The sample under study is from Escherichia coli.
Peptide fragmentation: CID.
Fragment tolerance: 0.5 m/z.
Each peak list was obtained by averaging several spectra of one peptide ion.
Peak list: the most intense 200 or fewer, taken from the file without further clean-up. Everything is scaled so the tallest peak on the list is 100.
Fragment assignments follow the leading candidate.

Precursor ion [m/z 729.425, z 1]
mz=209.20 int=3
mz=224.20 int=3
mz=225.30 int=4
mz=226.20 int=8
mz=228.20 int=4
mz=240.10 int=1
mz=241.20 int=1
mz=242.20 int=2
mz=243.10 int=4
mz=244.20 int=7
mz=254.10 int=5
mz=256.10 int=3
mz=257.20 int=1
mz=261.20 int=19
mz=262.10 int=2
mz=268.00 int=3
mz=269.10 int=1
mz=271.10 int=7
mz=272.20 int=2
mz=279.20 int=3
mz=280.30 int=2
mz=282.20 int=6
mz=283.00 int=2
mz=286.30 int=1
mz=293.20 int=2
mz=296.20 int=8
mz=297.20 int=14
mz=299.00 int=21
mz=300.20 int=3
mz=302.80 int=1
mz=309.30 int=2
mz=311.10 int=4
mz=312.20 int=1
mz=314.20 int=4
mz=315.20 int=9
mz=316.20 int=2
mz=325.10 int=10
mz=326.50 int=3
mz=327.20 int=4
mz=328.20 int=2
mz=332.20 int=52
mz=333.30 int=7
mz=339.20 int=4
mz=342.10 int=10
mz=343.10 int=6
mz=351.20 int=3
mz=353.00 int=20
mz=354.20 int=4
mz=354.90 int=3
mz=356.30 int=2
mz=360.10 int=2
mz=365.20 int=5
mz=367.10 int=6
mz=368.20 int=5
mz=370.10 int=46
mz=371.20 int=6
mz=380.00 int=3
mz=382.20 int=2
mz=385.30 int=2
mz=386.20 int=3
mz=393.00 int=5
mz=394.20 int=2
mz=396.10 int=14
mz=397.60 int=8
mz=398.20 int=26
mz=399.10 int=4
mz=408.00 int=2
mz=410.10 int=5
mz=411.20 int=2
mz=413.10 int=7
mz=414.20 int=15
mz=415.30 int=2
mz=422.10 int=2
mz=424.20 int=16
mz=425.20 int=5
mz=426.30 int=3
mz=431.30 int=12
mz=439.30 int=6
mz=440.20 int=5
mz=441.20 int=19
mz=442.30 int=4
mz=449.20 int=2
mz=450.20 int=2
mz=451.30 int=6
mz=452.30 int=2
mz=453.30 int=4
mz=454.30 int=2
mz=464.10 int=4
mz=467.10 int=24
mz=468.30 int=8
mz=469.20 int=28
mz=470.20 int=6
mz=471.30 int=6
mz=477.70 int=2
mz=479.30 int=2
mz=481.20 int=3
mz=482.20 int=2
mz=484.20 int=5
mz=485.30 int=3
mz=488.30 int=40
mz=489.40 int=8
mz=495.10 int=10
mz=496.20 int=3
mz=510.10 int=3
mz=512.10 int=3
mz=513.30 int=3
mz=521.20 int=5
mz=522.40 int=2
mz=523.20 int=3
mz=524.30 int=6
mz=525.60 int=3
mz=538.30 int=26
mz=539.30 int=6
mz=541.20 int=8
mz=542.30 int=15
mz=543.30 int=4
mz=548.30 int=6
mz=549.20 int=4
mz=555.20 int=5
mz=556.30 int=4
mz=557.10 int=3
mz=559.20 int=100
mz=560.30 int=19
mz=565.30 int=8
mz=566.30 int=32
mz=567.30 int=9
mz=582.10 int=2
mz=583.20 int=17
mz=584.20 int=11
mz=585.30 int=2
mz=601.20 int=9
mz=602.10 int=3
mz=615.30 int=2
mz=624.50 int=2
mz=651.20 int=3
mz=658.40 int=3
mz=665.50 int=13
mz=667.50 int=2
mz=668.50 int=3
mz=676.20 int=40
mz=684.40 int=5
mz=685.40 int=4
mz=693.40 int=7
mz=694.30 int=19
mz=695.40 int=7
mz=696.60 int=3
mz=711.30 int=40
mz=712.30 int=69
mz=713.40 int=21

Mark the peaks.
y(2) +NK: 261.20
y(3) +A: 332.20
y(4) +V: 431.30
y(5) +G: 488.30
y(6) +A: 559.20
b(4): 299.00
b(5) +V: 398.20
b(6) +A: 469.20
b(7) +N: 583.20
a(5): 370.10
a(6): 441.20
parent-H2O: 711.30
parent-NH3: 712.30
b(5) 13C: 399.10
b(6) 13C: 470.20
y(5) 13C: 489.40
y(6) 13C: 560.30

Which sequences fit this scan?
{"AVAGVANK": 0.99}

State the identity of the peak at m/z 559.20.
The peak at m/z 559.20 is assigned to y(6), which represents the last 6 residues (AGVANK), charge 1+.